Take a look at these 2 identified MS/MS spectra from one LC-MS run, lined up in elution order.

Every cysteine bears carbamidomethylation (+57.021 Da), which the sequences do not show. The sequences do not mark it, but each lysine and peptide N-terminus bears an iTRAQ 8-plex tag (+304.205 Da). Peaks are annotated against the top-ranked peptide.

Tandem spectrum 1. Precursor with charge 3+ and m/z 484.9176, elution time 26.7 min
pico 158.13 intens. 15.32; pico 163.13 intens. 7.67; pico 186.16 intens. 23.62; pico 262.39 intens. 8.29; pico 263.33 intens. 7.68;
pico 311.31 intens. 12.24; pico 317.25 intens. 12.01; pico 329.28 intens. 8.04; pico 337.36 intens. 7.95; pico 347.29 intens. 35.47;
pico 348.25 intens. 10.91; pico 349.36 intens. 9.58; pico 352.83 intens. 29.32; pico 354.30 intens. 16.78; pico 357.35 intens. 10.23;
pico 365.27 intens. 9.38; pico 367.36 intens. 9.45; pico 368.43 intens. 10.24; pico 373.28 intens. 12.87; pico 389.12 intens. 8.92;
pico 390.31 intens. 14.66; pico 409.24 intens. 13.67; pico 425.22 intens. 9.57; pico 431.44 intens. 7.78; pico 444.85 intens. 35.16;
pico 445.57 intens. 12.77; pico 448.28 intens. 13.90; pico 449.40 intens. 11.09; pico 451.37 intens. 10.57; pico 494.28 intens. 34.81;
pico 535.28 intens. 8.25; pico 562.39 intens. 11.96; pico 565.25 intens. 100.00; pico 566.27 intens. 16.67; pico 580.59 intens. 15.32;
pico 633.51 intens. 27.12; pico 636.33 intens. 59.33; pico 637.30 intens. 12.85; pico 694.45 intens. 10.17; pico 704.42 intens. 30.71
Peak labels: y5 (565.25), y6 (636.33), y3 (347.29), b7++ (444.85), y4 (494.28), b5 (704.42), b4 (633.51), y5 isotope (566.27), y1-NH3 (158.13), b6++ (409.24), y6 isotope (637.30), b3 (562.39)
Rank 1: DAAAALAAM(ox)N(deam)GR
Match probability: 0.90
Mods: oxidation on M9 and deamidation on N10 | Molecular formula: C52[13C]7H101N18[15N]O21S | Source protein: Nucleolysin TIAR (Tial1, A0A9K3Y710)

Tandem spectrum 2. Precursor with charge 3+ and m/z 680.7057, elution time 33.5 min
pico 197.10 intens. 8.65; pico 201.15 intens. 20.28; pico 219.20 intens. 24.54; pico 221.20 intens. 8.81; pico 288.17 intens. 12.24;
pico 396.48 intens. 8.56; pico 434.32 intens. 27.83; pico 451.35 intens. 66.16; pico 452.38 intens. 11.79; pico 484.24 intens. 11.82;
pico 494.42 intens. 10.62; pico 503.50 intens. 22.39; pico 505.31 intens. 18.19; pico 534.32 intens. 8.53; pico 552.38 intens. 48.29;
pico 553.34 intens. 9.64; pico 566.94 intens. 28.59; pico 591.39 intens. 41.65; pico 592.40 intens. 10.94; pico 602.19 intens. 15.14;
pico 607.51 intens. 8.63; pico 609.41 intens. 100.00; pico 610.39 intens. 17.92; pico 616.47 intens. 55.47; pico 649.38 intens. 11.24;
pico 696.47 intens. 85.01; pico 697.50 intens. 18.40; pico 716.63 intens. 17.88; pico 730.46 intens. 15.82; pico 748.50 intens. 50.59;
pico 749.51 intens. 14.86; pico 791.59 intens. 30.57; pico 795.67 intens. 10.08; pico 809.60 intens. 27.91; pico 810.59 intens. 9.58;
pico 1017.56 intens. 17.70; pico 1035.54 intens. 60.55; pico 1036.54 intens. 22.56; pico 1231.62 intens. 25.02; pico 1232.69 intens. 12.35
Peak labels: y3 (609.41), y4 (696.47), y1 (451.35), b8 (1035.54), b10++ (616.47), b5 (748.50), y2 (552.38), y3-H2O (591.39), b9++ (566.94), y5 (809.60), b1 (434.32), b10 (1231.62), b8 isotope (1036.54), y7++ (503.50), y4 isotope (697.50), b2 (505.31), y3 isotope (610.39), b12++ (716.63), b8-H2O (1017.56), b5-H2O (730.46), b5 isotope (749.51), b10 isotope (1232.69), y1 isotope (452.38), b4 (649.38), y7-H2O++ (494.42), b14++ (795.67), y2 isotope (553.34), y5 isotope (810.59), b10-H2O++ (607.51), a3 (534.32)
Rank 1: EAGSVN(deam)GDPVLSGTK
Match probability: 0.95
Mods: deamidation on N6 | Molecular formula: C73[13C]14H146N22[15N]2O31

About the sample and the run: The origin of the sample is Rattus rattus. Sample details: material: INS-1E insulinoma cells; strain: INS-1E. The protein sample was treated with trypsin for digestion. Mass spectrometer LTQ Orbitrap Velos, fragmentation CID. Fragments were measured at unit resolution, so match them within 0.5 m/z.